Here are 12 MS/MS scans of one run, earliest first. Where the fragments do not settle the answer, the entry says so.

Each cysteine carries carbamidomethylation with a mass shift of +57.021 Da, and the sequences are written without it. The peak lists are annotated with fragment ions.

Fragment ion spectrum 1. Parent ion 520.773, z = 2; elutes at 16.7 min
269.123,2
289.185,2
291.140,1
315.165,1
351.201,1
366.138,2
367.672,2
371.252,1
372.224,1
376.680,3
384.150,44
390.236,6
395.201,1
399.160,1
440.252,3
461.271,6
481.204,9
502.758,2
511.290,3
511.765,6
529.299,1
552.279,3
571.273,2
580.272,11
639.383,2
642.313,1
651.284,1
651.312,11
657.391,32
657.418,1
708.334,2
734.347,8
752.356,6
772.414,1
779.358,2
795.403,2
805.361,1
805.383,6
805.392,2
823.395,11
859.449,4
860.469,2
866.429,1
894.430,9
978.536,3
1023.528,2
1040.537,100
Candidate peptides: none found
Measured neutral mass: 1039.531 Da

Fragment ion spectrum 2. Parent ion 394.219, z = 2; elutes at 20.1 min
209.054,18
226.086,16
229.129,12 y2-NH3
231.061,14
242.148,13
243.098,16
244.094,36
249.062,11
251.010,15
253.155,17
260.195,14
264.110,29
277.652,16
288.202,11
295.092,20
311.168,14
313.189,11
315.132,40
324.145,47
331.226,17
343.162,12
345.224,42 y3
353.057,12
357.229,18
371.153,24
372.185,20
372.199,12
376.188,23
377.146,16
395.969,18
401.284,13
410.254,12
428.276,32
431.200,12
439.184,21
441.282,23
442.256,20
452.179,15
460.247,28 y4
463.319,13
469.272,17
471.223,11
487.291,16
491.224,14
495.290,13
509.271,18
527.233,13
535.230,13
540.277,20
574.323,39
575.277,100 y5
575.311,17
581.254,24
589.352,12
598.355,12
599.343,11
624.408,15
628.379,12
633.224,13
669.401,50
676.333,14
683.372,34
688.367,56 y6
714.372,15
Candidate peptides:
* VLDDVAR	0.80
* anything else	0.20
Measured neutral mass: 786.423 Da

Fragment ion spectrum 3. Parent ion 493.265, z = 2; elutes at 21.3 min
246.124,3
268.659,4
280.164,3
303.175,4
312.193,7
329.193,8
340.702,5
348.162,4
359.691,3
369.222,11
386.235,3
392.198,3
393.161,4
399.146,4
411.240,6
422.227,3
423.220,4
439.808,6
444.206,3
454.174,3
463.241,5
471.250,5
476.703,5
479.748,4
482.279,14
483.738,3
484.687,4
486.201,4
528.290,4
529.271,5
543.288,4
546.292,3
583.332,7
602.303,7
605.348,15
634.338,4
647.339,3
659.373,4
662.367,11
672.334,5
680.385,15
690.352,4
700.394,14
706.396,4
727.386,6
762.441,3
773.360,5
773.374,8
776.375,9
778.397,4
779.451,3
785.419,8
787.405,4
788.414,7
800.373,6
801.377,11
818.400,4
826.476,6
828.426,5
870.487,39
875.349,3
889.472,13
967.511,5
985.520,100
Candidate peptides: unassigned
Measured neutral mass: 984.515 Da

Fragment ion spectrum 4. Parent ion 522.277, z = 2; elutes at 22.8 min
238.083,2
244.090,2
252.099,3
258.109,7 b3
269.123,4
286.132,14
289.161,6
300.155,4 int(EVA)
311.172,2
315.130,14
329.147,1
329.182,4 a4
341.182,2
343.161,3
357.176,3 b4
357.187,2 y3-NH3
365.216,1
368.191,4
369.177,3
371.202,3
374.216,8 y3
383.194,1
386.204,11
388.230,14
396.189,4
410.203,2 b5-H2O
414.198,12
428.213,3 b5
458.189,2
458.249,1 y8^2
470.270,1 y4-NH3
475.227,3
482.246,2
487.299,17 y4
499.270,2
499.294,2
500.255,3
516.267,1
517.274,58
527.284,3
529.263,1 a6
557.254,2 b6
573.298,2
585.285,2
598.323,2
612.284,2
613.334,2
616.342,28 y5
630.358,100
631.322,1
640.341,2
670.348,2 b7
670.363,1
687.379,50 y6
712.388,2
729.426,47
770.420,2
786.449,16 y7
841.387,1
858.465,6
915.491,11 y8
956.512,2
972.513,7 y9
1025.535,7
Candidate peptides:
* AGEVAELAQR	0.98
Taxon: Caulobacter vibrioides
Measured neutral mass: 1042.539 Da
Apparently also in the isolation window: AGGEVIEVNR/2 at m/z 522.28, with y2 289.161, b4 315.130, y3 388.230, b5 414.198, y4 517.274, b6 527.284, y5 630.358, y6 729.426, y7 858.465

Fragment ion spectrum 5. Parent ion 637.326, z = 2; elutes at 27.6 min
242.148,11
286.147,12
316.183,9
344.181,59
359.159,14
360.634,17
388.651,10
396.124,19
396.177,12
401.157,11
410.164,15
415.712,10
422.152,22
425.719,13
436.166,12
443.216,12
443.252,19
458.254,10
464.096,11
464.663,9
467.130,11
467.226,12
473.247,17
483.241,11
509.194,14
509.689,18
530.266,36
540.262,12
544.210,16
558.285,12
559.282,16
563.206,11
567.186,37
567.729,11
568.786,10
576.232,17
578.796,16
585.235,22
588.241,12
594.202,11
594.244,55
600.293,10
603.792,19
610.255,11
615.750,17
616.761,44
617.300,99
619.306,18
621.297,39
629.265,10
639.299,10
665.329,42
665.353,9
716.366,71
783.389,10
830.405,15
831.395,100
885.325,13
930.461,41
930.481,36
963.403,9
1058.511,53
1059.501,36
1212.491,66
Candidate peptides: not identified
Measured neutral mass: 1272.637 Da

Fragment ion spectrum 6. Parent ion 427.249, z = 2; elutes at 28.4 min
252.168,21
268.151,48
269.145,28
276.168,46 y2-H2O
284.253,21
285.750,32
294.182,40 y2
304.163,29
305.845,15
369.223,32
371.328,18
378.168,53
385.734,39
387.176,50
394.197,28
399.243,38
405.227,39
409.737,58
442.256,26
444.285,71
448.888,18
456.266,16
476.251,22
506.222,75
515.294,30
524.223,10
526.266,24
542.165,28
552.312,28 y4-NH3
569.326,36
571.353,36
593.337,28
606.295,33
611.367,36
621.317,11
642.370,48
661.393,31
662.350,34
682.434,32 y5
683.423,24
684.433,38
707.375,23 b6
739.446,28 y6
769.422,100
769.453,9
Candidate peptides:
* NGLKFFK	0.70
* anything else	0.30
Measured neutral mass: 852.483 Da

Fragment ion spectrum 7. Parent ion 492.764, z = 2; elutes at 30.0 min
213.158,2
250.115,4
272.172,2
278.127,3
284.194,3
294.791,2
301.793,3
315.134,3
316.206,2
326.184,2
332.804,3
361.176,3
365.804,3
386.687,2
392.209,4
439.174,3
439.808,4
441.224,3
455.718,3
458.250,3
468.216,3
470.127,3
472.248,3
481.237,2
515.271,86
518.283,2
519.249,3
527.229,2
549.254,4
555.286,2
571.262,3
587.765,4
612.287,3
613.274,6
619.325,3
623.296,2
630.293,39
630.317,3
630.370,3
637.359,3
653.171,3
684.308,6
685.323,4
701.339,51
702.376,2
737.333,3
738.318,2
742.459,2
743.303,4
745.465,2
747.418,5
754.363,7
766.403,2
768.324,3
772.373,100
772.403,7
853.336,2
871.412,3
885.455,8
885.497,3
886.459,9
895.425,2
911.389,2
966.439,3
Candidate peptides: not identified
Measured neutral mass: 983.513 Da

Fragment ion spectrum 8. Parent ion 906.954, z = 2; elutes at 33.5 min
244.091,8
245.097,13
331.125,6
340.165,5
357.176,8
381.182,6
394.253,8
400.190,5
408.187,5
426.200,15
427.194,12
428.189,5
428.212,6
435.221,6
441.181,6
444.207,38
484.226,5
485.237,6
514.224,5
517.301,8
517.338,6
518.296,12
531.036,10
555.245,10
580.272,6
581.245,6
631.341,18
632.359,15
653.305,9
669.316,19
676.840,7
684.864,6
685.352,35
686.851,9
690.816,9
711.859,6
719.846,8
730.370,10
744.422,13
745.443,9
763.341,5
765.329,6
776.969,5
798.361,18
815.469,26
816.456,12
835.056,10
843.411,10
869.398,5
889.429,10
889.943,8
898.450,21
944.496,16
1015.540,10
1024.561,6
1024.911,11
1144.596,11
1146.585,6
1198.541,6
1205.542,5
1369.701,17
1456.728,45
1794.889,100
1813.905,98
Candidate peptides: unassigned
Measured neutral mass: 1811.893 Da

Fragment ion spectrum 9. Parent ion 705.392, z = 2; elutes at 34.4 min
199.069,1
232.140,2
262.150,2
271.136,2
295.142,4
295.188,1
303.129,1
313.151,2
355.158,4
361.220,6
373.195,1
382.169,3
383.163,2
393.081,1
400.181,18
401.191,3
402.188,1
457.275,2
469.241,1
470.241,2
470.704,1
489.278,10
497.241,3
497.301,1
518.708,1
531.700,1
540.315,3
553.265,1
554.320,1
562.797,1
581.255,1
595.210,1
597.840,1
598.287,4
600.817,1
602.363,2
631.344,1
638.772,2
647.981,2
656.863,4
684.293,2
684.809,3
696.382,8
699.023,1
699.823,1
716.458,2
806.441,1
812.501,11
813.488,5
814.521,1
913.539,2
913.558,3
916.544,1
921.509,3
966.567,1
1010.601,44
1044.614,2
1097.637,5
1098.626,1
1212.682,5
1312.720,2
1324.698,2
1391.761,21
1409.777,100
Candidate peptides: unassigned
Measured neutral mass: 1408.769 Da

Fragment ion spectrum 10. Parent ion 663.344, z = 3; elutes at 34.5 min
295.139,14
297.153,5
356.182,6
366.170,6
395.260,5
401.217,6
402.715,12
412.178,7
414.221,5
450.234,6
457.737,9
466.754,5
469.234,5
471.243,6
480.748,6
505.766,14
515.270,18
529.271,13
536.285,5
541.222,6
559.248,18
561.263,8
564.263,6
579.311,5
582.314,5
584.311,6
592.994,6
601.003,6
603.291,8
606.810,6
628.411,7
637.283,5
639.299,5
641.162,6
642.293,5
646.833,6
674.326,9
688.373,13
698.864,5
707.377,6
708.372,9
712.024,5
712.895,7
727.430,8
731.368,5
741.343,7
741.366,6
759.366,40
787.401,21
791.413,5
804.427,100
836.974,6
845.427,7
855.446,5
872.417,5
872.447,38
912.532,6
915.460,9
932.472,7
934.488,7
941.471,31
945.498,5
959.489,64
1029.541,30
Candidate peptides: not identified
Measured neutral mass: 1987.010 Da

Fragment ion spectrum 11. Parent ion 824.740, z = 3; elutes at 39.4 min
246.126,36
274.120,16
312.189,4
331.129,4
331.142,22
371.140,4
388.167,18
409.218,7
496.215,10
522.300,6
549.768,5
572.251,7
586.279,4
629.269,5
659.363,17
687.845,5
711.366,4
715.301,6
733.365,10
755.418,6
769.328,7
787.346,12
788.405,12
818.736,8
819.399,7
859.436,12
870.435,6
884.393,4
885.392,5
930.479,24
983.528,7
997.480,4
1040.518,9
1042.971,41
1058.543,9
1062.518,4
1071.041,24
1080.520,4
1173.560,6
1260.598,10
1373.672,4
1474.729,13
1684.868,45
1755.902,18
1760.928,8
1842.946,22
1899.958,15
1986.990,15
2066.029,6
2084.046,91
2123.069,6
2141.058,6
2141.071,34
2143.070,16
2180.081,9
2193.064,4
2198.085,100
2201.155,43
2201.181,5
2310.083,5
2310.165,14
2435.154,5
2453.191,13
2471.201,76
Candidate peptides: none found
Measured neutral mass: 2471.198 Da
Part of the spectrum fits: CLGGPSGSAPITISDQAAEHIFSR/3 at m/z 824.41, with b2 274.120, b3 331.142, b4 388.167, y3 409.218, y4 522.300, b6 572.251, b7 629.269, y5 659.363, y6 788.405, y7 859.436, b10 884.393, y8 930.479, b11 997.480, y9 1058.543, y10 1173.560, y11 1260.598, y12 1373.672, y13 1474.729, y15 1684.868, y16 1755.902, y17 1842.946, y18 1899.958, y19 1986.990, y20 2084.046, y21 2141.058, y22 2198.085

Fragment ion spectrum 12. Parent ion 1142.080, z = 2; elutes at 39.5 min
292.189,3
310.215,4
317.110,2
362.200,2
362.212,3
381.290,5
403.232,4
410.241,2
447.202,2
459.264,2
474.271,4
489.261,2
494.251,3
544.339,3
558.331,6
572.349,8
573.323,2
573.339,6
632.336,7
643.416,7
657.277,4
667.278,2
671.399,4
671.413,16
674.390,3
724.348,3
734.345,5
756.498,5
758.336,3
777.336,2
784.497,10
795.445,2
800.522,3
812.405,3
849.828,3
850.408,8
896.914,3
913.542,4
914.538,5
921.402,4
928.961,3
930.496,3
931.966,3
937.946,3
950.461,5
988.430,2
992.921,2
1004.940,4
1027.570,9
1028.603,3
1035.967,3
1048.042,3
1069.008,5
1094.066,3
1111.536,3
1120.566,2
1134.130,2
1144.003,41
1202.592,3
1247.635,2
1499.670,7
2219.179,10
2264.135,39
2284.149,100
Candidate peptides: unassigned
Measured neutral mass: 2282.145 Da
Part of the spectrum fits: LPVVYVIENNQYAM[Oxidation]GTAVER/2 at m/z 1141.58, with b3 310.215, y3 403.232, y6 632.336, b6 671.413, b7 784.497, y8 850.408, b8 913.542

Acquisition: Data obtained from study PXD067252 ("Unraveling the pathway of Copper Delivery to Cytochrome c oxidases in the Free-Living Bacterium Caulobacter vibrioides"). Organism: Caulobacter vibrioides NA1000. Sample conditions: strain: NA1000; material: whole cells. The peptides come from proteins digested with trypsin. These spectra were measured on timsTOF Pro.